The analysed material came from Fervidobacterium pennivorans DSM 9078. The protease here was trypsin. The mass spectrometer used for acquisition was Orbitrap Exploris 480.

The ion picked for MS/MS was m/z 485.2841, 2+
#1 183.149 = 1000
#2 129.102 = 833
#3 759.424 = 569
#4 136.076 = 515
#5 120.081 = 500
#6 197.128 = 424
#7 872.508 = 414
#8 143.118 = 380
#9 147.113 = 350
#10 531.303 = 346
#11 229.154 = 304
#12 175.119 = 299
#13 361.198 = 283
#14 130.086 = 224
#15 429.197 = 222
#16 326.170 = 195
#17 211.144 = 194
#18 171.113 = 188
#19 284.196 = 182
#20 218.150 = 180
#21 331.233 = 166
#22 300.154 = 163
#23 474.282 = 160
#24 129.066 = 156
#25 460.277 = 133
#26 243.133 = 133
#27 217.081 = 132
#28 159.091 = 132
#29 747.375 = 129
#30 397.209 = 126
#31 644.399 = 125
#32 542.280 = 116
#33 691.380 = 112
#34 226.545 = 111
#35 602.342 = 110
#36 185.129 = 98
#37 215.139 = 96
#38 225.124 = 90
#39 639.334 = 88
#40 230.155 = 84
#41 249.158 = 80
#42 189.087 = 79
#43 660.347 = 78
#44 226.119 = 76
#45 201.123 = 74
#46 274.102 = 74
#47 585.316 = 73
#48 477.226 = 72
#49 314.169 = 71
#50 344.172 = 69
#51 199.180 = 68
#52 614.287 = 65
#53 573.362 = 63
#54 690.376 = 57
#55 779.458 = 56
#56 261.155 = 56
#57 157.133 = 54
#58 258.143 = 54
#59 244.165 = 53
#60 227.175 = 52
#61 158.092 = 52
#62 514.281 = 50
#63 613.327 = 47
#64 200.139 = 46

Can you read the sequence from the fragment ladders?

From precursor m/z 485.2841 and charge 2+, the neutral mass comes to 968.554 Da.

y ladder, read from the C-terminal end, beginning with water plus a proton (19.018):
y1 147.113: +128.095 = K
y2 218.150: +71.037 = A
y3 331.233: +113.083 = L/I
y4 460.277: +129.044 = E
y5 573.362: +113.085 = L/I
y6 644.399: +71.037 = A
y7 759.424: +115.025 = a mass that would fit D
y8 872.508: +113.084 = L/I
Gap between the last y ion and the whole peptide (MH+): 97.05 = P

Here is the b series, read from the N-terminus and starting from a proton (1.007):
b2 211.144: +210.137 = a gap that fits L/I + P (order open)
b3 326.170: +115.026 = a mass that would fit D
b4 397.209: +71.039 = A
b6 639.334: +242.125 = a gap that fits E + L/I, or K + N (order open)
Spacing between the final b ion and MH+ minus water: 312.22 = a mass that would fit R + R

That gives PL[115.026 Da]ALELAK; these steps do not settle the rest. Each L may be isoleucine.

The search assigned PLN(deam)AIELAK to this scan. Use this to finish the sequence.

115.026: N(deam), 115.027 by calculation
Calculated mass 968.554 Da; observed 968.554 Da.

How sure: 0.99
Peak assignments:
y1 +K: 147.113
y2 +A: 218.150
y3 +L: 331.233
y4 +E: 460.277
y5 +I: 573.362
y6 +A: 644.399
y7 +N(deam): 759.424
y8 +L: 872.508
b2 +PL: 211.144
b3 +N(deam): 326.170
b4 +A: 397.209
b6 +IE: 639.334
y1-H2O: 129.102
y1-NH3: 130.086
y2-H2O: 200.139
y2-NH3: 201.123
a2: 183.149
LN(deam)A internal: 300.154
AIE internal: 314.169
N(deam)AIE internal: 429.197